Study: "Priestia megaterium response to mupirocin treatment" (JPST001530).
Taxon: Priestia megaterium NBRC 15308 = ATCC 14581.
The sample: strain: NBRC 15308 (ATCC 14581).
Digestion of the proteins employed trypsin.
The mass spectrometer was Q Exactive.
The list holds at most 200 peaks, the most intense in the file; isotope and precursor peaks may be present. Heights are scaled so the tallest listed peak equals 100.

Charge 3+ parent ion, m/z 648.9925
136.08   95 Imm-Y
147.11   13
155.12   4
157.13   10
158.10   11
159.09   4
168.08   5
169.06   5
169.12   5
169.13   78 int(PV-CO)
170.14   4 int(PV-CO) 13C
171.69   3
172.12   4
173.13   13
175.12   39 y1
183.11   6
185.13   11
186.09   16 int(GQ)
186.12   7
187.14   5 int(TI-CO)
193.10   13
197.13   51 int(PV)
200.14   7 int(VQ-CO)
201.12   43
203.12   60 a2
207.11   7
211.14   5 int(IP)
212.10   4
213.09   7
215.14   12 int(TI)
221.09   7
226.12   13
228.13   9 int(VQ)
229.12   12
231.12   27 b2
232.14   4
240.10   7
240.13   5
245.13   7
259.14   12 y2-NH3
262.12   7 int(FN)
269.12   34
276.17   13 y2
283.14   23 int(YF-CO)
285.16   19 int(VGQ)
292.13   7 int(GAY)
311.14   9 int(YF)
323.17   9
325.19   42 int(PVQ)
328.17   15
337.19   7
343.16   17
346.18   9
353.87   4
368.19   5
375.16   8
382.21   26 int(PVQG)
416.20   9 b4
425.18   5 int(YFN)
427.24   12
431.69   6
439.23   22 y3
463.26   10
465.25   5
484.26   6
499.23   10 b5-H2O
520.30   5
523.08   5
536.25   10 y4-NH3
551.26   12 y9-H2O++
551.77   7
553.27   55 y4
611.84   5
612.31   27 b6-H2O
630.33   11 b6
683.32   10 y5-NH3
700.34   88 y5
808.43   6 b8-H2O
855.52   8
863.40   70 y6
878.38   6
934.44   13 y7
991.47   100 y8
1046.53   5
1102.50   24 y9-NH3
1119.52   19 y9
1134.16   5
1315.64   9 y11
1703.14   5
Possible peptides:
- MVGQTIPVQGAYFNYTR (99%)
Matched intensity: 71%
Backbone bonds with an ion: 12 of 16
Source protein: Aldehyde dehydrogenase family protein (BG04_4339, A0A0B6ADK7)
Position in protein: 131-147
Taxon: Priestia megaterium
Precursor neutral mass: 1943.956 Da
Residues the ladder does not order: M1-V2, G3-Q4, T5-I6, P7-V8